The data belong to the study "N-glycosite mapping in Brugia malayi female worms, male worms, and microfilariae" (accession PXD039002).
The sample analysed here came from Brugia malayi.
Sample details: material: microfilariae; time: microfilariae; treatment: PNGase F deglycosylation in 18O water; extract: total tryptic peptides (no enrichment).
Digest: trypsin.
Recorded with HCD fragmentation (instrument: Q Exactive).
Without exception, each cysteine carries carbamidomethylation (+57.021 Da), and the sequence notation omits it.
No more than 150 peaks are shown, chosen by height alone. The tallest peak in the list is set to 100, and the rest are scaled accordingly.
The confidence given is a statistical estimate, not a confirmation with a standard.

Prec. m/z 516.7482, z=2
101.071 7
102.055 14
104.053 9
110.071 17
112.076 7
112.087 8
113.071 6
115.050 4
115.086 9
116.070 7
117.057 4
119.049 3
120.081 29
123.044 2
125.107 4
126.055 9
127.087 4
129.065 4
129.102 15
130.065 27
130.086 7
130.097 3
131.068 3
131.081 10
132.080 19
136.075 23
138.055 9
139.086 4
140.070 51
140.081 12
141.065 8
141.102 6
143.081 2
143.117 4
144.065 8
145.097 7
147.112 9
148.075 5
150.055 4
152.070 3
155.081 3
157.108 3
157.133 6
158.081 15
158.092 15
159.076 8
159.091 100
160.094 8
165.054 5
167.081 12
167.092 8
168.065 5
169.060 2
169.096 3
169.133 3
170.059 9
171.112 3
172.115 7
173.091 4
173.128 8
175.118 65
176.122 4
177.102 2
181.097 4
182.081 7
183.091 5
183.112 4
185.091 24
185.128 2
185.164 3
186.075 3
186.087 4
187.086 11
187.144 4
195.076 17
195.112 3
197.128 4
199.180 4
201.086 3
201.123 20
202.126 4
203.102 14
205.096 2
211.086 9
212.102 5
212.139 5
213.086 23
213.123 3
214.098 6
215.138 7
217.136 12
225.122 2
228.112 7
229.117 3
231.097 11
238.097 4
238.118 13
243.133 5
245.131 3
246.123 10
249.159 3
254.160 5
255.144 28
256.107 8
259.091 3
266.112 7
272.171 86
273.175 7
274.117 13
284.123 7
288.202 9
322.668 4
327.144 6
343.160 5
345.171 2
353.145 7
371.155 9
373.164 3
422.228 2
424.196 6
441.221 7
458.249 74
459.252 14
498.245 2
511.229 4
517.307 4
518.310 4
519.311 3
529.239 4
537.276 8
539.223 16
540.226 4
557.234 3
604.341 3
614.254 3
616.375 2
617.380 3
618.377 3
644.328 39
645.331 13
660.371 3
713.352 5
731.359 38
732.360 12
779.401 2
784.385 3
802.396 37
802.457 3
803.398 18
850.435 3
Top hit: ETASWWPR (prob. 99%)
Chemical formula: C48H65N13O13
Mass error: -0.6 ppm
Explained intensity: 49%
Bonds covered: 6 of 7
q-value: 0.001
Peak identities: 175.12 -> y_1 +R; 272.17 -> y_2 +P; 458.25 -> y_3 +W; 644.33 -> y_4 +W; 322.67 -> y_4 2+; 731.36 -> y_5 +S; 802.40 -> y_6 +A; 231.10 -> b_2 +ET; 157.11 -> y_1-H2O; 158.09 -> y_1-NH3; 254.16 -> y_2-H2O; 255.14 -> y_2-NH3; 441.22 -> y_3-NH3; 713.35 -> y_5-H2O; 784.39 -> y_6-H2O; 213.09 -> b_2-H2O; 284.12 -> b_3-H2O; 371.16 -> b_4-H2O; 557.23 -> b_5-H2O; 102.06 -> a_1; 203.10 -> a_2; 131.08 -> int. AS-CO; 141.07 -> int. AS-H2O; 145.10 -> int. TA-CO; 155.08 -> int. TA-H2O; 159.08 -> int. AS; 173.09 -> int. TA; 246.12 -> int. SW-CO; 256.11 -> int. SW-H2O; 274.12 -> int. SW; 345.17 -> int. WW-CO; 373.16 -> int. WW; 112.09 -> Imm-R-NH3; 159.09 -> Imm-W; 160.09 -> Imm-W isotope; 176.12 -> y_1 isotope; 273.18 -> y_2 isotope; 459.25 -> y_3 isotope; 645.33 -> y_4 isotope; 732.36 -> y_5 isotope; 803.40 -> y_6 isotope